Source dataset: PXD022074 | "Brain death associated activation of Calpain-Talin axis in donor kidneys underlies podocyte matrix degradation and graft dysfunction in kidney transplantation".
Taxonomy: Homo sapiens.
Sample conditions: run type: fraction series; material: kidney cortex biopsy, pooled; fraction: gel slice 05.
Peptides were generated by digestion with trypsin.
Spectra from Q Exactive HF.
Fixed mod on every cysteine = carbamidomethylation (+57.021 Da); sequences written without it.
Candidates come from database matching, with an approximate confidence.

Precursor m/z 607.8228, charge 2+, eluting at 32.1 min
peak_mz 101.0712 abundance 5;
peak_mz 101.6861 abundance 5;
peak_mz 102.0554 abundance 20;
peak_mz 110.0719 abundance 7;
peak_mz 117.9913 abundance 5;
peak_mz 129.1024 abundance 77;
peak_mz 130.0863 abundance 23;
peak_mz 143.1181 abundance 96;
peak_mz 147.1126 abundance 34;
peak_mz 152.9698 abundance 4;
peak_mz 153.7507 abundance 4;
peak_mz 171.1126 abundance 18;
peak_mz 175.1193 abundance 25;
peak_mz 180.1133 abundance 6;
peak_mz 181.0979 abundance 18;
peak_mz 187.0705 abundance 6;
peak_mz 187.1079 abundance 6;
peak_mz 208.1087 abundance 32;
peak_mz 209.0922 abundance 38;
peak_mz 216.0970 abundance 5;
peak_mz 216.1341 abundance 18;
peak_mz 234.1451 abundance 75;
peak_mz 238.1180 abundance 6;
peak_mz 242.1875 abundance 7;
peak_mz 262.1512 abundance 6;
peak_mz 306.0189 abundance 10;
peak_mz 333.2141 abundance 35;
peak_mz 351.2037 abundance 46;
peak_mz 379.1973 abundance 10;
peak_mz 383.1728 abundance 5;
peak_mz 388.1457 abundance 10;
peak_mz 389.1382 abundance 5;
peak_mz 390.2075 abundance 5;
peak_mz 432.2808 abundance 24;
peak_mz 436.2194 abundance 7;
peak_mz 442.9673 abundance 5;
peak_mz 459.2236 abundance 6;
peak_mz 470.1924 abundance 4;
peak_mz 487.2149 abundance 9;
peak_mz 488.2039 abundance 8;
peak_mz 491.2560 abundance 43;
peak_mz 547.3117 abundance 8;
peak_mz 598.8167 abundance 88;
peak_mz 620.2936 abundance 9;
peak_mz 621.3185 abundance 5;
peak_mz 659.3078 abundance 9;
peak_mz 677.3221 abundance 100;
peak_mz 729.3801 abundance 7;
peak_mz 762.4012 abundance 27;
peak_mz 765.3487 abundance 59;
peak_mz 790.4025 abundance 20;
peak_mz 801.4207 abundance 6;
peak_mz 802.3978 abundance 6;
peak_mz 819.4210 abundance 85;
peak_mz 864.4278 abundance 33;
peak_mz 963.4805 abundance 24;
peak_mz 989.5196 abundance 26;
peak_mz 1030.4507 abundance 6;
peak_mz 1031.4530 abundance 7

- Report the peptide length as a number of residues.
  Its length is 12 residues.

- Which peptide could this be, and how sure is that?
  1. QPGLGSQDVVSK (confidence 0.99)

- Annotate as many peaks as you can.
  a1+: 101.07
y1-H2O+: 129.10
y1-NH3+: 130.09
int(GL-CO): 143.12
y1+: 147.11
int(GL): 171.11
int(VS): 187.11
b2-H2O+: 208.11
b2-NH3+: 209.09
int(SQ): 216.10
y2-H2O+: 216.13
y2+: 234.15
y3+: 333.21
b4-NH3+: 379.20
int(GSQD): 388.15
y4+: 432.28
b5-NH3+: 436.22
y5+: 547.31
p-H2O++: 598.82
y7+: 762.40
b8-H2O+: 765.35
y8-H2O+: 801.42
y8-NH3+: 802.40
y8+: 819.42
b9-H2O+: 864.43
b10-H2O+: 963.48
y10+: 989.52

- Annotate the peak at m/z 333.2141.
  For m/z 333.2141, the assignment is y3+: the last 3 residues (VSK), charge 1+.